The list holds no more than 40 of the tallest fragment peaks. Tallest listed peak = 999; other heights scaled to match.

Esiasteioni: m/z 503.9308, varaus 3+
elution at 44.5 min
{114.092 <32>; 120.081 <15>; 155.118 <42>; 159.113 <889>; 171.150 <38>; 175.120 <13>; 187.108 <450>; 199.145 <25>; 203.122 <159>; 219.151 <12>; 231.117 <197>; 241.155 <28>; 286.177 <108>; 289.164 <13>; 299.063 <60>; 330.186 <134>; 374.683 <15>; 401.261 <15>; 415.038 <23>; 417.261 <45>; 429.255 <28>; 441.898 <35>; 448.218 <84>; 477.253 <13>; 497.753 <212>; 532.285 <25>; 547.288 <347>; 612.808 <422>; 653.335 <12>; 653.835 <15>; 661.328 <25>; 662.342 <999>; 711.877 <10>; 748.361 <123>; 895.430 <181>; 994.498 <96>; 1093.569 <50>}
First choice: SVVMVVFSEDKNR (99%)
Mods: none | Formula: C65H108N18O21S | Theoretical neutral mass: 1508.7657 Da | Intensity explained: 96% | Protein's organism: Homo sapiens | Stretches of unproven order: none
Interpreted peaks:
{114.092 <32> <none>; 120.081 <15> <immonium F>; 155.118 <42> <none>; 159.113 <889> <a2>; 171.150 <38> <int VV-CO>; 175.120 <13> <y1>; 187.108 <450> <b2>; 199.145 <25> <int VV>; 203.122 <159> <int VM-CO>; 219.151 <12> <none>; 231.117 <197> <int VM>; 241.155 <28> <none>; 286.177 <108> <b3>; 289.164 <13> <y2>; 299.063 <60> <none>; 330.186 <134> <int VVM>; 374.683 <15> <y6 2+>; 401.261 <15> <none>; 415.038 <23> <none>; 417.261 <45> <y3>; 429.255 <28> <int VVMV>; 441.898 <35> <y11 3+>; 448.218 <84> <y7 2+>; 477.253 <13> <int MVVF>; 497.753 <212> <y8 2+>; 532.285 <25> <y4>; 547.288 <347> <y9 2+>; 612.808 <422> <y10 2+>; 653.335 <12> <y11-H2O 2+>; 653.835 <15> <y11-NH3 2+>; 661.328 <25> <y5>; 662.342 <999> <y11 2+>; 711.877 <10> <y12 2+>; 748.361 <123> <y6>; 895.430 <181> <y7>; 994.498 <96> <y8>; 1093.569 <50> <y9>}

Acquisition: The sample derives from Homo sapiens. Cleavage enzyme: trypsin. Frag. method: HCD.